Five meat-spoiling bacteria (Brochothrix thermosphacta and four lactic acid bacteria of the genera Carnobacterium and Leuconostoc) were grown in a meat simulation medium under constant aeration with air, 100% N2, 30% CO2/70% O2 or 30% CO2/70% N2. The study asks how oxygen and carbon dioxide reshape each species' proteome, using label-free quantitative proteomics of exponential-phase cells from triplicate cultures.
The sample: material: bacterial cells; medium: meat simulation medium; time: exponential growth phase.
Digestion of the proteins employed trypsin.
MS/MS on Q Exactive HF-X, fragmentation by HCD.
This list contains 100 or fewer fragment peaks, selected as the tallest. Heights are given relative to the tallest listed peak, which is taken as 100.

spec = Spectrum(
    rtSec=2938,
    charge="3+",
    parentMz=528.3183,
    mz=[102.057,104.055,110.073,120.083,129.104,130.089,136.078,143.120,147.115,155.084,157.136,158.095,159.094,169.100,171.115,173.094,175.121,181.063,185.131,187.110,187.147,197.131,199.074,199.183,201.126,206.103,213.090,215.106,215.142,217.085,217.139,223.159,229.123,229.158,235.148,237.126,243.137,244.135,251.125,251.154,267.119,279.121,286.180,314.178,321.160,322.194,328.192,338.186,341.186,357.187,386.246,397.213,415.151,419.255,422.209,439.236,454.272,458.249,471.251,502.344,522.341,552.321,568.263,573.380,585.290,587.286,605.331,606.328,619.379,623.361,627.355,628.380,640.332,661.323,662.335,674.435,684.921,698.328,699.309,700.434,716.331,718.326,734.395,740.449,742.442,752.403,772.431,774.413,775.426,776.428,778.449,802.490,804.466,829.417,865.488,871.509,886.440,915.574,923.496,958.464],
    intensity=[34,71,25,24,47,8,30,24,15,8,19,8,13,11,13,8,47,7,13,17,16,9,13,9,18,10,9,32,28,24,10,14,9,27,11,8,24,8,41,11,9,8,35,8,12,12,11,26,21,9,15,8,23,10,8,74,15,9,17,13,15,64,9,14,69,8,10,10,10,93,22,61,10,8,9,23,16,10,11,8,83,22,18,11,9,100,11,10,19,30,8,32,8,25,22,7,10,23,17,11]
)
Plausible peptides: {"VDLPDKIQTATLIR": "probable, 90%"}
PTMs: none | Elemental formula: C70H123N19O22 | Mass error: +15.2 ppm | Explained intensity: 16% | Cleavages seen: 10 of 13 | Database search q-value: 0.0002 | Protein: 16S rRNA (Guanine(966)-N(2))-methyltransferase RsmD (rsmD, A0A2R8A0U7) | Location: 155-168 | Taxon: Carnobacterium divergens
Fragment annotation:
y1-NH3 158.095
y1 175.121
a2 187.110
b2 215.106
b3 328.192
y11+++ 419.255
y4 502.344
y9++ 522.341
y5 573.380
y11-H2O++ 619.379
y11++ 628.380
y6 674.435
y12++ 684.921
y13++ 742.442
y7 802.490
y8 915.574